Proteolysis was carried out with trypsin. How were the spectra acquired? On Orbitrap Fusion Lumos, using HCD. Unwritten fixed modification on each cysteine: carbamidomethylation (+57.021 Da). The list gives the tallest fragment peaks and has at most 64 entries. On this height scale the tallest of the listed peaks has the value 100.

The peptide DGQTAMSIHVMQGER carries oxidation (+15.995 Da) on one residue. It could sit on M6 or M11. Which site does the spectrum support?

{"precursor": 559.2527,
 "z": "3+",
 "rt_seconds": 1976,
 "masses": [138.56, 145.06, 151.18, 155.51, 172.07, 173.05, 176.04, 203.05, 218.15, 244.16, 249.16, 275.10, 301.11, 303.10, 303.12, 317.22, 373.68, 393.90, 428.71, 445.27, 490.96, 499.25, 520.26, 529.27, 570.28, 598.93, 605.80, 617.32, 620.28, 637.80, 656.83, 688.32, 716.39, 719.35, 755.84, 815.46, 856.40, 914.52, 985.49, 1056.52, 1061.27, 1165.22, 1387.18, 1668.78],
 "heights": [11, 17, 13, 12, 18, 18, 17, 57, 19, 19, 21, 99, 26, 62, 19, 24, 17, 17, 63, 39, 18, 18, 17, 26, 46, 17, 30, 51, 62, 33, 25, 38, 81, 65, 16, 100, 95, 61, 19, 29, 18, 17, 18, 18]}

The modification resides on M6; written in full, DGQTAM[Oxidation]SIHVMQGER. On the basis of y7^2 at 428.71, y6 at 719.35 and y7 at 856.40, the site that fits is M6, not M11.

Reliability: 99%
Peak identities:
856.40 → y7
719.35 → y6
428.71 → y7^2
620.28 → y5
688.32 → y12^2
637.80 → y11^2
605.80 → y11-CH4SO^2
1056.52 → y9
301.11 → b3
173.05 → b2
145.06 → a2